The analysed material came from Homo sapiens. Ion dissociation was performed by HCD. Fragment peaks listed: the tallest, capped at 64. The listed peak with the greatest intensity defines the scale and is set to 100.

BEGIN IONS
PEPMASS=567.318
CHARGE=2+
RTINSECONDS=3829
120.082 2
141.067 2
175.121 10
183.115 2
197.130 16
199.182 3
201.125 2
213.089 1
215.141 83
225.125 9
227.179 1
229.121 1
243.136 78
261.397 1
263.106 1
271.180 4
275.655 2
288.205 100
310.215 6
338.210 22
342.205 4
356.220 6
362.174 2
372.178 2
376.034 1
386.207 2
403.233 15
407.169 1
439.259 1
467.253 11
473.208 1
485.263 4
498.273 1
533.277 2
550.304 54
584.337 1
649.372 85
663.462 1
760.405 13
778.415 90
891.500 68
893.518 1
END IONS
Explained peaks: y1 +R = 175.121, y2 +L = 288.205, y3 +D = 403.233, y4 +F = 550.304, y4 2+ = 275.655, y5 +V = 649.372, y6 +E = 778.415, y7 +L = 891.500, b2 +EL = 243.136, b3 +L = 356.220, b4 +E = 485.263, b5 +V = 584.337, y2-NH3 = 271.180, y3-NH3 = 386.207, y4-NH3 = 533.277, y6-H2O = 760.405, b2-H2O = 225.125, b3-H2O = 338.210, b4-H2O = 467.253, a2 = 215.141, LL-CO internal = 199.182, EV-CO internal = 201.125, LL internal = 227.179, EV internal = 229.121, FD internal = 263.106, LEV internal = 342.205, VFD internal = 362.174, Imm-F = 120.082
Best hit: ELLEVFDLR (99%)
Mods: none
Intensity explained: 95%
Bond coverage: 7 of 8
From protein: Rho-related BTB domain-containing protein 2 (RHOBTB2, Q9BYZ6)
Organism: Homo sapiens